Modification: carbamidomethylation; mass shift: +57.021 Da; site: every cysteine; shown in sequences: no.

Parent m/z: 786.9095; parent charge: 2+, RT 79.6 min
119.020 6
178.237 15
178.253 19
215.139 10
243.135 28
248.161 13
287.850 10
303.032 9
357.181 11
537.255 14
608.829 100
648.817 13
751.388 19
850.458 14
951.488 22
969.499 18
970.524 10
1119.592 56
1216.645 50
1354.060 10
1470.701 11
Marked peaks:
ion	m/z
a2	215.139
b2	243.135
y2	248.161
b3	357.181
y5	537.255
y12 2+	608.829
y7	751.388
y8	850.458
y11	1119.592
y12	1216.645
Leading candidate: IENPPATVTLSSDTK (prob. 99%)
Modified residues: none; Error: +0.1 ppm; Share of listed intensity explained: 69%; From protein: Mitotic checkpoint serine/threonine-protein kinase bub-1 (bub-1, Q21776)

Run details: Sampled organism(s): Caenorhabditis elegans. The sample: material: whole body; genotype: wild type; treatment: Pseudomonas lurida MYb11; time: 12 h post L4 (young adult); medium: peptone-free medium plates. The proteins underwent trypsin digestion. Tandem mass spectra were obtained on Orbitrap Fusion Lumos by means of HCD fragmentation.